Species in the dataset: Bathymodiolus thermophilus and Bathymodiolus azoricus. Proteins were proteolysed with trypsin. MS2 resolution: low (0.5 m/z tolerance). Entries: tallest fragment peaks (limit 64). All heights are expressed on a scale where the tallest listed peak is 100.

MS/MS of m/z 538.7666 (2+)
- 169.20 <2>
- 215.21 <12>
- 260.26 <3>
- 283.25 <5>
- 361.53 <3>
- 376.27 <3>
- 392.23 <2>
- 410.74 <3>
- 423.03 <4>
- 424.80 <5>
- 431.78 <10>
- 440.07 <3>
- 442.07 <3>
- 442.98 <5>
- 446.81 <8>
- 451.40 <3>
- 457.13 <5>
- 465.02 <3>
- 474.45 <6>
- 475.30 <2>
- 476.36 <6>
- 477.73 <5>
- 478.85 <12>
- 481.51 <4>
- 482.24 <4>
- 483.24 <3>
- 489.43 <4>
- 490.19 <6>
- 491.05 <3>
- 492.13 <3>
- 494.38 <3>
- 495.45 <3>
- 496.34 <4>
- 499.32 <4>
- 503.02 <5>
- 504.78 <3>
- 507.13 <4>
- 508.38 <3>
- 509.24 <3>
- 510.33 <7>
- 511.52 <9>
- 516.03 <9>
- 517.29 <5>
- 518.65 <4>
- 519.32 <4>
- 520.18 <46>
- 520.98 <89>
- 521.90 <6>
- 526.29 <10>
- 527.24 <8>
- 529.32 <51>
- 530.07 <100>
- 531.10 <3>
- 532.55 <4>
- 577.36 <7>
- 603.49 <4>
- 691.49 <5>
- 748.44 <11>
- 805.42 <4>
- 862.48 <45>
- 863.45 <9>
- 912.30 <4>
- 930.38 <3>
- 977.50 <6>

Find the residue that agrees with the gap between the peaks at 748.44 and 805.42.
The distance between the peaks is 56.98, which fits the residue mass of glycine (G), 57.02.

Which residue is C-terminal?
Lysine, K.

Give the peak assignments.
{"260.26": "y2 +LK", "476.36": "y4 +DT", "577.36": "y5 +T", "691.49": "y6 +N", "748.44": "y7 +G", "805.42": "y8 +G", "862.48": "y9 +G", "431.78": "y9 2+", "977.50": "y10 +D", "215.21": "b2 +VD", "930.38": "b10", "482.24": "b6-H2O", "530.07": "p-H2O 2+", "863.45": "y9 M+1"}

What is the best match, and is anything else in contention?
VDGGGNTDTLK - 99%

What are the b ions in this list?
b2 and b10.

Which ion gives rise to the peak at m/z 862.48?
The m/z 862.48 peak is y9, meaning the last 9 residues (GGGNTDTLK), charge 1+.

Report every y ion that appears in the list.
y2, y4, y5, y6, y7, y8, y9 and y10.